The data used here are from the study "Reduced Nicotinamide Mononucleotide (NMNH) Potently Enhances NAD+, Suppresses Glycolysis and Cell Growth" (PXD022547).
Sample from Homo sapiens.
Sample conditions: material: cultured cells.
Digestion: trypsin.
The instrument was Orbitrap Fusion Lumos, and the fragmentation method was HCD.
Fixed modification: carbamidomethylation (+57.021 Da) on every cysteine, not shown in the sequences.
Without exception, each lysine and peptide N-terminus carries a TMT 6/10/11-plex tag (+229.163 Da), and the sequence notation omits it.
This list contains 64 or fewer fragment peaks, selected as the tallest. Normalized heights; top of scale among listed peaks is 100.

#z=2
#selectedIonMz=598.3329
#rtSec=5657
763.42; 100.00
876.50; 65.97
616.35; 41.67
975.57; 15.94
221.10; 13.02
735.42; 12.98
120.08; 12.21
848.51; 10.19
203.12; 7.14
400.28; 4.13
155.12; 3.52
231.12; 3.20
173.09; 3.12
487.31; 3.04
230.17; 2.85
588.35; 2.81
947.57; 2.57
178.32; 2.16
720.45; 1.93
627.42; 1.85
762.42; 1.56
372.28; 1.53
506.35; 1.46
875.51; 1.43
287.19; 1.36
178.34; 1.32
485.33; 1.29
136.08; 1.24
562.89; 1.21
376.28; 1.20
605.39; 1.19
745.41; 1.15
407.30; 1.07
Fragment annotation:
m/z 120.08: imm F
m/z 203.12: internal VM-CO
m/z 221.10: y(2)+
m/z 230.17: tag ion
m/z 231.12: internal VM
m/z 287.19: b(1)+
m/z 372.28: a(2)+
m/z 400.28: b(2)+
m/z 487.31: b(3)+
m/z 588.35: a(4)+
m/z 616.35: b(4)+
m/z 735.42: a(5)+
m/z 745.41: b(5)-H2O+
m/z 763.42: b(5)+
m/z 848.51: a(6)+
m/z 876.50: b(6)+
m/z 947.57: a(7)+
m/z 975.57: b(7)+
Top candidate: GISEFIVMA
How sure: 0.99
PTMs: only the fixed ones
Elemental formula: C52[13C]4H91N10[15N]O15S
Error: -0.7 ppm
Intensity explained: 92%
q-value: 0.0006
Protein's organism: Homo sapiens
Measured neutral mass: 1194.651 Da